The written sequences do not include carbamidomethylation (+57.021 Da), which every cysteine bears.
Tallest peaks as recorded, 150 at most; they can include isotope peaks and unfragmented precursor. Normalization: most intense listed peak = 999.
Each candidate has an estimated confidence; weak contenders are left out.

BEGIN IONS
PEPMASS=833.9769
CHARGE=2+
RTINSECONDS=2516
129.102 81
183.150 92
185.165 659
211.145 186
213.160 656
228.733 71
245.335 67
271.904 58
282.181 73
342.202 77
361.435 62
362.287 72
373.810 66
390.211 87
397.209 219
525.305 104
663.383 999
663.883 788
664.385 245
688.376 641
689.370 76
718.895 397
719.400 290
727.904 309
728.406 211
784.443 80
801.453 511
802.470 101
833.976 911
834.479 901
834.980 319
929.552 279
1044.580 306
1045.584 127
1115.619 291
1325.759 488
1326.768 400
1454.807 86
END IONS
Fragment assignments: 183.150 -> int PL-CO, 185.165 -> a2, 211.145 -> int PL, 213.160 -> b2, 282.181 -> int PLA, 342.202 -> b3, 390.211 -> y4, 397.209 -> int PLAD, 525.305 -> int PLADK, 663.383 -> y14++, 663.883 -> y14++ isotope, 664.385 -> y14++ 2nd isotope, 688.376 -> y8, 718.895 -> y15-H2O++, 719.400 -> y15-H2O++ isotope, 727.904 -> y15++, 728.406 -> y15++ isotope, 784.443 -> y16++, 801.453 -> y9, 833.976 -> precursor++, 834.479 -> precursor++ isotope, 834.980 -> precursor++ 2nd isotope, 929.552 -> y10, 1044.580 -> y11, 1045.584 -> y11 isotope, 1115.619 -> y12, 1325.759 -> y14, 1326.768 -> y14 isotope, 1454.807 -> y15
Candidate: VIEPLADKLGAAVGASR 99%
Elemental formula: C73H127N21O23
Precursor mass error: -1.3 ppm
Share of listed intensity explained: 94%
Bonds covered: 9 of 16
Protein: Electron transfer flavoprotein subunit alpha (CCNA_00763, A0A0H3C7R1)
Species: Caulobacter vibrioides
Order not shown by the fragments: P4-L5, G10-V13, G14-R17

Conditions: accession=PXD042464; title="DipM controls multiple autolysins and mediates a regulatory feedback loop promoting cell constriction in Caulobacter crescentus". Source organism: Caulobacter vibrioides. Formaldehyde-crosslinked cells grown in M2G with xylose were lysed (French press, Triton X-100), anti-FLAG magnetic bead pull-down, on-bead trypsin digestion, C18 cleanup, LC-MS/MS on Q Exactive Plus. Sample details: strain: NA1000 derivative; material: cells; extract: anti-FLAG co-immunoprecipitation after formaldehyde crosslinking. Digest: trypsin. Mass spectrometer Q Exactive Plus, fragmentation HCD.